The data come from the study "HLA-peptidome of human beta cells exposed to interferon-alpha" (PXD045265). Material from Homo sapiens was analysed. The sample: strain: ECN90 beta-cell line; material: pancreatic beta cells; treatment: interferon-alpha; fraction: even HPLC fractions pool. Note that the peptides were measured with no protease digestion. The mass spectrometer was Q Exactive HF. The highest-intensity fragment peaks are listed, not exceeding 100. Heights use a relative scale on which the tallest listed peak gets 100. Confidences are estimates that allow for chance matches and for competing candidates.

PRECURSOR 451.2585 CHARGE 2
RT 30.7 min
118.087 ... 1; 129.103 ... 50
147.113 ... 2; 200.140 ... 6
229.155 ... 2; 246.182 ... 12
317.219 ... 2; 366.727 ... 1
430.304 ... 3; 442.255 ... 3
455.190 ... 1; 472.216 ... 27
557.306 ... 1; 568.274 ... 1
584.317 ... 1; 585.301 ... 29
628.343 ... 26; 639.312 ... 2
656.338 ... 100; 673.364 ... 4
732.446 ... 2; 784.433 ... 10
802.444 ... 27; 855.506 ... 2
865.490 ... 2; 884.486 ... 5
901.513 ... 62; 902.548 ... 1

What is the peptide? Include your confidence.
READLAKV
Confidence: 99%

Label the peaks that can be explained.
118.087 y1, 246.182 y2, 317.219 y3, 430.304 y4, 472.216 b4, 585.301 b5, 656.338 b6, 784.433 b7, 229.155 y2-NH3, 455.190 b4-NH3, 568.274 b5-NH3, 639.312 b6-NH3, 557.306 a5, 628.343 a6, 442.255 parent-H2O++, 901.513 parent, 200.140 internal AK

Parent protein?
Poly [ADP-ribose] polymerase tankyrase-1 (TNKS, O95271), residues 498 to 505.